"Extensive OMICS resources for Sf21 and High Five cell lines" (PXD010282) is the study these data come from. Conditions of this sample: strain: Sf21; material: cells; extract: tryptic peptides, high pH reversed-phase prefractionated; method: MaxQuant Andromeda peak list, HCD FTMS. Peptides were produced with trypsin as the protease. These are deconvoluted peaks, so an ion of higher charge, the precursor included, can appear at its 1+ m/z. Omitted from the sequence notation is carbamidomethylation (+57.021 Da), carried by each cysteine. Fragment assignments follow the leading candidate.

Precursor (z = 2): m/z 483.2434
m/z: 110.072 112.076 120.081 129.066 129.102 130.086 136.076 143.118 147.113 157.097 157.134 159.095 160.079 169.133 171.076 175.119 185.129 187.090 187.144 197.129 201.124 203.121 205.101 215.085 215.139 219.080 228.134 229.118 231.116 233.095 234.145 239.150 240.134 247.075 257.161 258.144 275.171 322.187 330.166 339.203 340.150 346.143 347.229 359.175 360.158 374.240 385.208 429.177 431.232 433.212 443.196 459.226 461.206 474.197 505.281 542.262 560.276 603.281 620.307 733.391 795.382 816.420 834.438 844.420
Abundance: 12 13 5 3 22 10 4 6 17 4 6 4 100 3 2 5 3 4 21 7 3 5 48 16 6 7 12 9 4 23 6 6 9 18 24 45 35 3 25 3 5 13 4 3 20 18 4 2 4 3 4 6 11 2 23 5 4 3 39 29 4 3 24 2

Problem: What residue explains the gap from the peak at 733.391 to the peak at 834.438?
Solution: That is a gap of 101.047, so it matches threonine (T) (residue mass 101.048).

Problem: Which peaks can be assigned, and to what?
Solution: 129.102 y1-18; 130.086 y1-17; 147.113 y1; 187.144 TI-28 internal; 197.129 TI-18 internal; 201.124 ID-28 internal; 203.121 MV-28 internal; 205.101 a2; 215.085 b2-18; 215.139 TI internal; 219.080 DM-28 internal; 228.134 VQ internal; 229.118 ID internal; 231.116 MV internal; 233.095 b2; 247.075 DM internal; 257.161 y2-18; 258.144 y2-17; 275.171 y2; 330.166 TID internal; 346.143 DMV internal; 359.175 MVQ internal; 360.158 IDM internal; 374.240 y3; 433.212 a4; 443.196 b4-18; 459.226 IDMV internal; 461.206 b4; 505.281 y4; 603.281 y5-17; 620.307 y5; 733.391 y6; 834.438 y7

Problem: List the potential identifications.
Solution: MTIDMVQK
Match probability: 0.99

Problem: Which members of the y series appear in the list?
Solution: y1, y2, y3, y4, y5, y6 and y7.